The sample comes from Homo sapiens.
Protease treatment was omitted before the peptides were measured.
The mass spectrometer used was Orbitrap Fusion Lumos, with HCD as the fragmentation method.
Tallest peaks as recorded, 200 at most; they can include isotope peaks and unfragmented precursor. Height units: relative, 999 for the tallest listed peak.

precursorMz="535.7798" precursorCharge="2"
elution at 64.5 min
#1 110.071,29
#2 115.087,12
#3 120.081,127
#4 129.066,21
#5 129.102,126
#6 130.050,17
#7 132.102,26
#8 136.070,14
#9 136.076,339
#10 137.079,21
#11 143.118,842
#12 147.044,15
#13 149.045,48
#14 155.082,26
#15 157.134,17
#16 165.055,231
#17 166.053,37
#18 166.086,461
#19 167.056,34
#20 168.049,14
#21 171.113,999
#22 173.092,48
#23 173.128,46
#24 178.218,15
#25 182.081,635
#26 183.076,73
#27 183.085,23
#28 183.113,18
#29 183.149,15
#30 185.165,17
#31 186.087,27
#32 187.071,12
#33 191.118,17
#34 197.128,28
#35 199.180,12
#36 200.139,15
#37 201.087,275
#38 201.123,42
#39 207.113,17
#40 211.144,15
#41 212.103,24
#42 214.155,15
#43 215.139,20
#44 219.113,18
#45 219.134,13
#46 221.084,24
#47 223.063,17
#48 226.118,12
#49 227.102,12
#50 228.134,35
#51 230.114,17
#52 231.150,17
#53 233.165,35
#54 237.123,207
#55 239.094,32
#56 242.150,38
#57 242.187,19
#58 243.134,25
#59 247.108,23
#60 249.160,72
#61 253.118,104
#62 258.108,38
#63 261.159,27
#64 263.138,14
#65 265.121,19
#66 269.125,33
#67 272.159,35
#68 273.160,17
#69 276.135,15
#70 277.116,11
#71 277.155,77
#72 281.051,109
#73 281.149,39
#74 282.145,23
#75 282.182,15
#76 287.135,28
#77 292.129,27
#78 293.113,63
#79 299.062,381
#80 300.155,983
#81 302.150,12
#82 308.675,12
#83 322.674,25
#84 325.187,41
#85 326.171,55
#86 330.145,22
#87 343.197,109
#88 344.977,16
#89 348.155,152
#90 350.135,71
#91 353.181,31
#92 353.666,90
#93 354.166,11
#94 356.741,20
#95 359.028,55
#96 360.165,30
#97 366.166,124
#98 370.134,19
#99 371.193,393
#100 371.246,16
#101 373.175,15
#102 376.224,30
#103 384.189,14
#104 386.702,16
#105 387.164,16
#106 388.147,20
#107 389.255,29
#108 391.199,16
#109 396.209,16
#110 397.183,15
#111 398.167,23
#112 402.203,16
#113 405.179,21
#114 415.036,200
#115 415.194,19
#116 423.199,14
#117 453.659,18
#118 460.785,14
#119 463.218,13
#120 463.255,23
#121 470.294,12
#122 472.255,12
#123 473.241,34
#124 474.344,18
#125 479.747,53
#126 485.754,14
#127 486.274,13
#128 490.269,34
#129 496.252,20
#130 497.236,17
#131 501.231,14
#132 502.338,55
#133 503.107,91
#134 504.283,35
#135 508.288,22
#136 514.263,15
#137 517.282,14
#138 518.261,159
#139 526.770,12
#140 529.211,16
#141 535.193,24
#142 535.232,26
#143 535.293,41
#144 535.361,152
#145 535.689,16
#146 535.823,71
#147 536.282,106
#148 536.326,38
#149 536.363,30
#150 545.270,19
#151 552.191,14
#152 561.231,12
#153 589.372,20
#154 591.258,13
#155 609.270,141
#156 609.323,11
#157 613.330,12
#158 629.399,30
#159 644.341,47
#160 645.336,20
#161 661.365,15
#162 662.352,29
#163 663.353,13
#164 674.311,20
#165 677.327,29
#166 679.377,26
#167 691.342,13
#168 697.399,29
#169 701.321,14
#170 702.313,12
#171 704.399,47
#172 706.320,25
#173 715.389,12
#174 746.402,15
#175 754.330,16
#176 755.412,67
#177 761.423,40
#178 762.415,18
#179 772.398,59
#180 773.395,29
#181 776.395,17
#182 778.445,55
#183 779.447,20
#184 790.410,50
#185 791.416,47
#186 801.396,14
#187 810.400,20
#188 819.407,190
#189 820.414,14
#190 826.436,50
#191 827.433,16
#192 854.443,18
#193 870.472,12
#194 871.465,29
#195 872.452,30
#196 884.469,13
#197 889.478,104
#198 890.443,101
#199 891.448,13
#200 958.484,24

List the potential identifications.
KLFLSDGQY 99%

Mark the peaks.
120.081 is immonium F, 136.076 is immonium Y, 137.079 is immonium Y M+1, 182.081 is y1+, 183.085 is y1+ M+1, 242.187 is b2+, 292.129 is y2-H2O+, 293.113 is y2-NH3+, 350.135 is y3-NH3+, 371.246 is b3-H2O+, 389.255 is b3+, 474.344 is a4+, 502.338 is b4+, 526.770 is parent-H2O++, 552.191 is y5-NH3+, 589.372 is b5+, 704.399 is b6+, 761.423 is b7+, 871.465 is b8-H2O+, 872.452 is b8-NH3+, 889.478 is b8+
Likely interfering peptide: KM[+15.9949]GFEPLAY, 2+, precursor 536.26. Ions: 253.118 is y2+, 463.255 is y4+, 609.270 is b5+, 706.320 is b6+, 819.407 is b7+, 890.443 is b8+